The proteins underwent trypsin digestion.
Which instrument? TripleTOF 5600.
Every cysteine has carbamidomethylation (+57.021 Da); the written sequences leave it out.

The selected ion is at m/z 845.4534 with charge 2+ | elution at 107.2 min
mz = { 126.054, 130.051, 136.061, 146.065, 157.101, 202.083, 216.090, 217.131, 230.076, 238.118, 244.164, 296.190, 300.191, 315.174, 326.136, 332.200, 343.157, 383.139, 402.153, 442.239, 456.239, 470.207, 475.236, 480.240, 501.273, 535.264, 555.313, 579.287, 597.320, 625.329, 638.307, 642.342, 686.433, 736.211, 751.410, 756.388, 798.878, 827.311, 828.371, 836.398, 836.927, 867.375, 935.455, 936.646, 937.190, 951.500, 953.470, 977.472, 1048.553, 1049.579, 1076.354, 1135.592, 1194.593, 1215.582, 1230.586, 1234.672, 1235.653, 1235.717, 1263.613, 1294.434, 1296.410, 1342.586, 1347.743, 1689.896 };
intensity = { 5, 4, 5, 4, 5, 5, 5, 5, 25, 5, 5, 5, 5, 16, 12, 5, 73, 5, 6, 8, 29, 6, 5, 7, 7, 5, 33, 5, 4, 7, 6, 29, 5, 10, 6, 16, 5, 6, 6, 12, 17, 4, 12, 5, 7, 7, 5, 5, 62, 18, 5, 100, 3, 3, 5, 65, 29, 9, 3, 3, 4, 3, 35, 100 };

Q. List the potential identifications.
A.
* NDIIVSPSILSAN(deam)FAK: 0.90

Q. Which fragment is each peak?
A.
  202.083 a2
  230.076 b2
  300.191 IVS internal
  326.136 b3-NH3
  343.157 b3
  456.239 b4
  480.240 y4
  555.313 b5
  625.329 b6-NH3
  638.307 y6
  642.342 b6
  751.410 y7
  836.927 precursor-NH3²⁺
  951.500 y9
  1048.553 y10
  1135.592 y11
  1234.672 y12
  1347.743 y13
  1689.896 precursor

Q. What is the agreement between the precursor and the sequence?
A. The m/z should be 845.4565 in theory, so the error is -3.7 ppm.